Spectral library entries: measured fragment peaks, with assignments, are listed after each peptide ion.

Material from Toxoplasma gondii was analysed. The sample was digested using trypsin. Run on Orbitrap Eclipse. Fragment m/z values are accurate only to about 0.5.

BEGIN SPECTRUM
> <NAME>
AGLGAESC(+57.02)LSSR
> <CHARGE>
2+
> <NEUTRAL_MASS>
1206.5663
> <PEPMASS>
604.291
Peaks
(86.07 64) [imm(L/I)]
(129.04 10) [b2+]
(143.15 9)
(171.10 8)
(175.09 5) [y1+]
(197.23 6)
(228.12 5)
(242.21 12) [b3+]
(254.15 4)
(257.21 4)
(258.14 4)
(262.13 5) [y2+]
(268.31 4)
(271.19 7) [a4+]
(299.13 10) [b4+]
(325.28 5)
(342.27 10) [a5+]
(349.25 18) [y3+]
(370.27 5) [b5+]
(410.30 4)
(462.35 11) [y4+]
(540.60 5)
(559.39 6)
(586.08 4)
(595.26 17) [parent-H2O++]
(595.97 4)
(622.31 19) [y5+]
(623.45 4) [y5+ iso1]
(709.41 62) [y6+]
(710.39 22) [y6+ iso1]
(820.47 6) [y7-H2O+]
(821.46 4)
(838.48 64) [y7+]
(839.49 22) [y7+ iso1]
(909.46 30) [y8+]
(910.49 10) [y8+ iso1]
(948.61 4) [y9-H2O+]
(949.43 5) [y9-NH3+]
(966.53 100) [y9+]
(967.54 35) [y9+ iso1]
END SPECTRUM
Est. probability: 0.99

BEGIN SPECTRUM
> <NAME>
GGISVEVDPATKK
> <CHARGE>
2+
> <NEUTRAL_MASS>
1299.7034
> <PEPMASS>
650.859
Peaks
(129.14 20) [y1-H2O+]
(147.22 16) [y1+]
(159.11 18)
(175.14 13)
(187.12 14)
(213.09 14)
(228.20 20) [b3+]
(272.35 32)
(275.19 16) [y2+]
(297.16 23) [b4-H2O+]
(298.02 14)
(315.19 21) [b4+]
(351.32 13)
(392.18 13)
(398.28 20)
(537.52 41) [y10++]
(544.41 100) [y5+]
(545.41 31) [y5+ iso1]
(589.36 16)
(594.22 13) [y11++]
(606.26 14)
(633.45 27)
(642.60 22)
(659.36 27) [y6+]
(668.19 20)
(718.37 15)
(719.25 17)
(724.74 17)
(725.53 22)
(757.64 22)
(758.57 42) [y7+]
(759.55 27)
(817.58 13)
(887.58 68) [y8+]
(888.60 38) [y8+ iso1]
(951.63 16)
(986.68 29) [y9+]
(987.65 22) [y9+ iso1]
(1073.71 37) [y10+]
(1074.68 16) [y10+ iso1]
END SPECTRUM
Est. probability: 0.99

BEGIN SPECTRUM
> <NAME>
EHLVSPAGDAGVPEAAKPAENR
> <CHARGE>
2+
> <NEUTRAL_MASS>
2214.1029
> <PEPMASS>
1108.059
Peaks
(175.16 11) [y1+]
(249.16 36) [b2-H2O+]
(250.08 9)
(267.17 75) [b2+]
(268.11 9)
(289.19 13) [y2+]
(341.20 10)
(362.25 26) [b3-H2O+]
(380.25 100) [b3+]
(381.20 12) [b3+ iso1]
(461.31 9) [b4-H2O+]
(479.30 20) [b4+]
(497.33 9)
(548.34 19) [b5-H2O+]
(566.34 20) [b5+]
(586.36 45) [y5+]
(587.37 11) [y5+ iso1]
(714.49 12) [y6+]
(785.52 9) [y7+]
(856.55 21) [y8+]
(1009.65 18)
(1010.67 10)
(1043.71 59) [y21++]
(1044.65 34)
(1082.68 73) [y10+]
(1083.70 29) [y10+ iso1]
(1089.64 21)
(1090.61 21)
(1099.42 11) [parent-H2O++]
(1133.66 10) [b12+]
(1238.78 11) [y12+]
(1309.80 42) [y13+]
(1310.84 16) [y13+ iso1]
(1481.85 12) [y15+]
(1649.95 58) [y17+]
(1650.98 38) [y17+ iso1]
(1737.01 41) [y18+]
(1737.98 24) [y18+ iso1]
(1836.07 15) [y19+]
(1837.10 9) [y19+ iso1]
END SPECTRUM
Est. probability: 0.99

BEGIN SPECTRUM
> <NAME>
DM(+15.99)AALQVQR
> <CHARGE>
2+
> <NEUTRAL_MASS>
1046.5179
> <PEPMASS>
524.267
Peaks
(84.02 14)
(86.08 29) [imm(L/I)]
(120.11 15)
(129.16 28)
(171.15 12)
(175.14 27) [y1+]
(182.02 45)
(187.16 12)
(199.13 29)
(215.18 14)
(233.18 14)
(235.15 16) [a2+]
(246.11 14)
(248.17 23)
(249.10 15)
(263.11 46) [b2+]
(303.26 12) [y2+]
(334.11 25) [b3+]
(402.30 13) [y3+]
(405.19 12) [b4+]
(409.19 12)
(444.81 14)
(466.43 15)
(483.39 13)
(492.55 21)
(514.95 14)
(530.37 29) [y4+]
(546.37 15)
(603.36 22)
(643.47 49) [y5+]
(644.41 18) [y5+ iso1]
(672.47 19)
(676.58 13)
(714.51 48) [y6+]
(715.52 18) [y6+ iso1]
(785.56 100) [y7+]
(786.51 41) [y7+ iso1]
(787.41 11)
(788.51 16)
(789.54 18)
END SPECTRUM
Est. probability: 0.99